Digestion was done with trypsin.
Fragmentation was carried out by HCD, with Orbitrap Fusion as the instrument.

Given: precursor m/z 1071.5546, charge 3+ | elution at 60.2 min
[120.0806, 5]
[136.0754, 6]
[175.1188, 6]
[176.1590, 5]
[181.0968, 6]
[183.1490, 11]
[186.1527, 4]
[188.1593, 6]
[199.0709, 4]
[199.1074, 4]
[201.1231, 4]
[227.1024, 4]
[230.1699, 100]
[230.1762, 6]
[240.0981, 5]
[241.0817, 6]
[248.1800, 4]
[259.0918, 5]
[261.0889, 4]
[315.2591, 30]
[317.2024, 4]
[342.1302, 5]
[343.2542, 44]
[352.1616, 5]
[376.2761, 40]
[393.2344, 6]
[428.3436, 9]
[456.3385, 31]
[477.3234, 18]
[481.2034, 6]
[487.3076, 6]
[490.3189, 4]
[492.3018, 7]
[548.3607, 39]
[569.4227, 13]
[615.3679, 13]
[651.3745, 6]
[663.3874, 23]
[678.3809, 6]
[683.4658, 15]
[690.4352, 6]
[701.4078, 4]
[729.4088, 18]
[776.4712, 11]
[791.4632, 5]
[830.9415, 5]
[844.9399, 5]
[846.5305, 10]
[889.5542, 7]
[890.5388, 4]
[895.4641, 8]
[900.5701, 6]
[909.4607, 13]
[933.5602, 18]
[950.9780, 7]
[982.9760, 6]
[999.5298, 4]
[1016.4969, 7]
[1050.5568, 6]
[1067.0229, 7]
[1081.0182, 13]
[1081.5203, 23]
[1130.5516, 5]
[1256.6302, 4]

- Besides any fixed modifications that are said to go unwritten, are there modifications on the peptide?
  Yes, as follows: a TMT 6/10/11-plex tag on the N-terminus, oxidation on M14 and a TMT 6/10/11-plex tag on K23.

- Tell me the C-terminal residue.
  Lysine, symbol K.

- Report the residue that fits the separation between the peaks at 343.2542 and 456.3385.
  Here the gap is 113.0843, a match for leucine or isoleucine (L/I) with its residue mass of 113.0841.

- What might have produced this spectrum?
  1. [TMT6plex]-LILNYSPRDEEEEM[Oxidation]MEVLLDATK[TMT6plex]	85%
2. [TMT6plex]-LILNYSPRDEEEEMM[Oxidation]EVLLDATK[TMT6plex]	15%
These differ only in where the modification sits.

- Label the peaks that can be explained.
  136.0754 → Y immonium
230.1699 → intact tag
241.0817 → int EE-H2O
259.0918 → int EE
261.0889 → int ME
315.2591 → a1
343.2542 → b1
376.2761 → y1
428.3436 → a2
456.3385 → b2
477.3234 → y2
548.3607 → y3
569.4227 → b3
651.3745 → b9²⁺
663.3874 → y4
683.4658 → b4
776.4712 → y5
844.9399 → b12²⁺
846.5305 → b5
889.5542 → y6
909.4607 → b13²⁺
933.5602 → b6
982.9760 → b14²⁺

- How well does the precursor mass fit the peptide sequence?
  The calculated m/z equals 1071.5539; accordingly, the error equals +0.7 ppm.

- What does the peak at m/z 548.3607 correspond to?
  m/z 548.3607: y3, the last 3 residues (ATK), charge 1+.

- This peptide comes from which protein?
  Tenascin-R (Tnr, Q05546), residues 803 to 825.